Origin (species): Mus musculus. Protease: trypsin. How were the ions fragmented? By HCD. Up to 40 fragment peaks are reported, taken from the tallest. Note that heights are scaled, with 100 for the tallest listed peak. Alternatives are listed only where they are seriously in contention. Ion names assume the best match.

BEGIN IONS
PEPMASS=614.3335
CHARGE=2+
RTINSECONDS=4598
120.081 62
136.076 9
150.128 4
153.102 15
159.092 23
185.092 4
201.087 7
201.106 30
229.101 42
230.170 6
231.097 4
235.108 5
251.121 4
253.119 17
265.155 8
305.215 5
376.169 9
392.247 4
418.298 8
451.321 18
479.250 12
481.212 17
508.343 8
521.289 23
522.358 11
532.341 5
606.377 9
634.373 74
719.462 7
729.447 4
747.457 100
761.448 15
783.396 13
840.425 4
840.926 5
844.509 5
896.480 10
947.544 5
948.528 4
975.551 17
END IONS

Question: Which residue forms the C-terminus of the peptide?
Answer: Residue: serine (S).

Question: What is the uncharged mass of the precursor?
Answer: It comes to 1226.652 Da, via (m/z − 1.00728) × 2.

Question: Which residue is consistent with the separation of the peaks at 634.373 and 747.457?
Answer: The separation is 113.084, consistent with leucine or isoleucine (L/I) at residue mass 113.084.

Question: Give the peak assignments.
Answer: b_4+ = 747.457, b_3+ = 634.373, F immonium = 120.081, int PM = 229.101, int PM-CO = 201.106, b_2+ = 521.289, y_4+ = 481.212, y_2+ = 253.119, b_6+ = 975.551, int PMF = 376.169, a_3+ = 606.377, a_4+ = 719.462, y_2-H2O+ = 235.108, tag ion = 305.215, b_5+ = 844.509, b_4-H2O+ = 729.447, b_1+ = 392.247

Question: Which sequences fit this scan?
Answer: [+304.2071]-SEIIPMFS (prob. 0.99)

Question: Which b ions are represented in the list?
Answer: b1, b2, b3, b4, b5 and b6.

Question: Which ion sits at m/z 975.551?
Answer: Peak at m/z 975.551, assigned b_6+: the first 6 residues (SEIIPM), charge 1+.